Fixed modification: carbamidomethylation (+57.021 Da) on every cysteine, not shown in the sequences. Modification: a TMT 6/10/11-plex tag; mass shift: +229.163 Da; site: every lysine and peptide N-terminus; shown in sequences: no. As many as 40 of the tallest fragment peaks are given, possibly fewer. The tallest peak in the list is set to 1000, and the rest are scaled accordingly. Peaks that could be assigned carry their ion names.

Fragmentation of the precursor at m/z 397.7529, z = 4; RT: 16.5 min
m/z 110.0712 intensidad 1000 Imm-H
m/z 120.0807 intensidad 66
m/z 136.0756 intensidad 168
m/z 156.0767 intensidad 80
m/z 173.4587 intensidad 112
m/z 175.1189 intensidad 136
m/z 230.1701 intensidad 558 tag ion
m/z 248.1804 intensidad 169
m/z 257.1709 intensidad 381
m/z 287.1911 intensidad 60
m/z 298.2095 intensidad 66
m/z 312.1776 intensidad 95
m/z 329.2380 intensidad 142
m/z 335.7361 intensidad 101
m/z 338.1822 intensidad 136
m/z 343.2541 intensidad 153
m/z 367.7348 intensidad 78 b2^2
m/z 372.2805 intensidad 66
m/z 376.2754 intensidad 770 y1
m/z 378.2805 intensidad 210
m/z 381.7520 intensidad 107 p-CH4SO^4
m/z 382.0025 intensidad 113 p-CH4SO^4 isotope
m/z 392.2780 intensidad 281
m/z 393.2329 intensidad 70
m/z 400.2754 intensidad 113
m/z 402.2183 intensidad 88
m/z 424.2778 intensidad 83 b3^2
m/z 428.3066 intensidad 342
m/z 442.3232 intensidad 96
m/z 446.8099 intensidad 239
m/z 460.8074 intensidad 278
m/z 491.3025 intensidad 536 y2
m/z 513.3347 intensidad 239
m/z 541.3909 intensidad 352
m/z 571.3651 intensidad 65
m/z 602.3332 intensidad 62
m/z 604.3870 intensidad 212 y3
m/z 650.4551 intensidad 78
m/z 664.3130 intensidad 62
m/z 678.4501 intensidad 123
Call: M(ox)KLHLDK
Reliability: 98%
Alternative assignments: none close
Molecular formula: C63[13C]12H129N14[15N]3O17S
Calculated monoisotopic mass: 1586.9787 Da
Error: +2.4 ppm
Matched intensity: 43%
Bonds covered: 5 of 6
Protein: Tektin-3 (TEKT3, Q9BXF9)
Position in protein: 233-239
Observed mass: 1586.982 Da

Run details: Origin (species): Homo sapiens. The sample: material: sperm from semen; clinical group: normal. The enzyme used for digestion was trypsin. Tandem mass spectra were obtained on Orbitrap Fusion by means of HCD fragmentation.